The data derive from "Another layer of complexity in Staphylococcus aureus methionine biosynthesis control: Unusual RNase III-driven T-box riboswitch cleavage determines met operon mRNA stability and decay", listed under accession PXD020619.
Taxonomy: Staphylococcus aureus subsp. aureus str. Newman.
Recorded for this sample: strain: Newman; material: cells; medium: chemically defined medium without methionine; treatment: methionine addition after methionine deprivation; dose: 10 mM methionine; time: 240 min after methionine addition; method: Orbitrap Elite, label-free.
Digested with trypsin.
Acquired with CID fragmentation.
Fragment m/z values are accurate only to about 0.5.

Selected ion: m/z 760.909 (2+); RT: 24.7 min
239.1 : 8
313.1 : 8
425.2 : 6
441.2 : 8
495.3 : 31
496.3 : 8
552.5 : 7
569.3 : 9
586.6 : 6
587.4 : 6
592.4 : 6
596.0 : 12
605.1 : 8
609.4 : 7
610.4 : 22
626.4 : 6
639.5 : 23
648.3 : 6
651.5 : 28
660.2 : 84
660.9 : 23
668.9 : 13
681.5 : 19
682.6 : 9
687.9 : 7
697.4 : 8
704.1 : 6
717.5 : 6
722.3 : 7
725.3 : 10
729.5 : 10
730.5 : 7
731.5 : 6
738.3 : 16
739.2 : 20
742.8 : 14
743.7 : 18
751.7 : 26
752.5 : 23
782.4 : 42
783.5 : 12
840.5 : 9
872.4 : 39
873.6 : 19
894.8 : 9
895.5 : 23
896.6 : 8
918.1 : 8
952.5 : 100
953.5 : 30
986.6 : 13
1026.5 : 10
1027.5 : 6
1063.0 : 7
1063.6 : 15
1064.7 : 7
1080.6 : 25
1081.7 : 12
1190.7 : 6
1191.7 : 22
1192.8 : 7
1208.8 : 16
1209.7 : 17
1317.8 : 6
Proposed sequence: ALQQQGLTADK(+57.02)YK [65%] / ALQQQGLTADKYK(+57.02) [5%]
Too few site-determining ions to place the modification firmly.
Explained peaks, taking the likeliest candidate:
b3 313.1
b4 441.2
y3 495.3
y3 iso1 496.3
b5 569.3
y4-H2O 592.4
y10-H2O++ 596.0
y10++ 605.1
b6-NH3 609.4
y4 610.4
b6 626.4
y11++ 668.9
y5 681.5
y5 iso1 682.6
b12++ 687.9
y6 782.4
y6 iso1 783.5
b8 840.5
y7 895.5
y7 iso1 896.6
y8 952.5
y8 iso1 953.5
b10 1026.5
b10 iso1 1027.5
y9-NH3 1063.6
y9-NH3 iso1 1064.7
y9 1080.6
y9 iso1 1081.7
y10-H2O 1190.7
y10-NH3 1191.7
y10-NH3 iso1 1192.8
y10 1208.8